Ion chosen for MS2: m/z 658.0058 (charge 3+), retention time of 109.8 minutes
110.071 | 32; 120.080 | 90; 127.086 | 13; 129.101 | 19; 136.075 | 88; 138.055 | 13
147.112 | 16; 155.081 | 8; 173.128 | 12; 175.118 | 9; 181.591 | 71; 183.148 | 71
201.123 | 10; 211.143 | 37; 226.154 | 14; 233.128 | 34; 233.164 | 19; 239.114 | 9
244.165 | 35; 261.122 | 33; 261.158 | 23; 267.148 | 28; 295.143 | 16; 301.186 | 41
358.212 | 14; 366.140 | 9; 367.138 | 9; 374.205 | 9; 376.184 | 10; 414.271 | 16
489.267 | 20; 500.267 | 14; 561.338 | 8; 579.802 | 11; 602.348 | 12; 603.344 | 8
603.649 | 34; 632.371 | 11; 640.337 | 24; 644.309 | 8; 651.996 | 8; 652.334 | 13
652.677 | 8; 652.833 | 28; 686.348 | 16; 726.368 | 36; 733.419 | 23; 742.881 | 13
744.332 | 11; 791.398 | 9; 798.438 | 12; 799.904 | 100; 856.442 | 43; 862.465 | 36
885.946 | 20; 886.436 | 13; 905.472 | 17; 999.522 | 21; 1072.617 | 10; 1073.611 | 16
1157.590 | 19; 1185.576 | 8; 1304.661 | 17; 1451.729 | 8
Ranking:
1. YPIFFFGTHETAFLGPK | 99%
PTMs: none
Formula: C99H134N20O23
Calculated monoisotopic mass: 1970.9931 Da
Precursor mass error: +1.3 ppm
Cleavages seen: 15 of 16
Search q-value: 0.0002
Neutral mass: 1970.996 Da
Order taken from the database: G7-T8
Peak annotations: 110.071 is immonium H, 120.080 is immonium F, 127.086 is internal GP-CO, 129.101 is y1-H2O, 136.075 is immonium Y, 147.112 is y1, 155.081 is internal GP, 183.148 is internal PI-CO, 211.143 is internal PI, 226.154 is y2-H2O, 233.128 is a2, 233.164 is internal IF-CO, 239.114 is internal TH, 244.165 is y2, 261.122 is b2, 261.158 is internal IF, 267.148 is internal FF-CO, 295.143 is internal FF, 301.186 is y3, 358.212 is y7-H2O²⁺, 374.205 is b3, 414.271 is y4, 500.267 is y9²⁺, 561.338 is y5, 603.649 is y16³⁺, 632.371 is y6, 651.996 is parent-H2O³⁺, 652.334 is parent-NH3³⁺, 652.833 is y12²⁺, 726.368 is y13²⁺, 733.419 is y7, 799.904 is y14²⁺, 856.442 is y15²⁺, 862.465 is y8, 999.522 is y9, 1157.590 is y11, 1304.661 is y12, 1451.729 is y13
Further peaks fit a co-eluting peptide: KIEDLGAAMEEALILDNK, 3+, precursor 658.35. Ions: 376.184 is y3, 489.267 is y4, 602.348 is y5, 798.438 is b8

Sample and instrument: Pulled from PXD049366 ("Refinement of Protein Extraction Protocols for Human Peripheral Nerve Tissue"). The material is from Homo sapiens. Experimental condition: material: sural nerve tissue, fresh frozen; extract: 8 M urea, Bioruptor sonication. The digesting enzyme was trypsin. MS2 spectra: HCD, acquired on Orbitrap Eclipse.